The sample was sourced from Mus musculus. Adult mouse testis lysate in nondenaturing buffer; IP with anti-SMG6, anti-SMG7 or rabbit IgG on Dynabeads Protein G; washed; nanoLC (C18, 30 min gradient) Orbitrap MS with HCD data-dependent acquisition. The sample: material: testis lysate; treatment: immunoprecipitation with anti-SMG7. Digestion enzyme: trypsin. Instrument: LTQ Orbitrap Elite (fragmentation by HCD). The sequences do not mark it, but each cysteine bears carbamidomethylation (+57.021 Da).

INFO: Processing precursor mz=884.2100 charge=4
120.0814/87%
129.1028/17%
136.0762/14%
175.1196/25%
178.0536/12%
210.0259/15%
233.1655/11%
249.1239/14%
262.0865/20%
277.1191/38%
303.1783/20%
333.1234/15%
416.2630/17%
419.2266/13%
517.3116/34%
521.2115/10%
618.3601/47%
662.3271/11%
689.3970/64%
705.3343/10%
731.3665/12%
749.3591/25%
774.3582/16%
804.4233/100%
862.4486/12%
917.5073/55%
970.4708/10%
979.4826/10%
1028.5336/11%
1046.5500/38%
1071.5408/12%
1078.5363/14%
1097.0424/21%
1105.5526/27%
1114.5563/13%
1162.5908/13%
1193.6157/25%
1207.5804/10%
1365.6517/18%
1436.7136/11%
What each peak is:
120.0814 → imm(F)
136.0762 → imm(Y)
175.1196 → y1
249.1239 → b5-17^2
277.1191 → FE internal
303.1783 → y2
416.2630 → y3
419.2266 → ASLF internal
517.3116 → y4
521.2115 → PHGND internal
618.3601 → y5
689.3970 → y6
804.4233 → y7
917.5073 → y8
970.4708 → b18-17^2
1028.5336 → y9-18
1046.5500 → y9
1105.5526 → b21-18^2
1114.5563 → b21^2
1162.5908 → b22-17^2
1193.6157 → y10
Interpretation: QAGEKIM[+15.9949]YTLVSVPHGNDIASLFELDATTLQR
Confidence: 0.90
Calculated monoisotopic mass: 3532.7872 Da; Mass error: +6.7 ppm; Cleavages seen: 11 of 31; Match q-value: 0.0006; Species: Mus musculus; Observed mass: 3532.811 Da; Residues whose order the peaks leave open: Q1-S21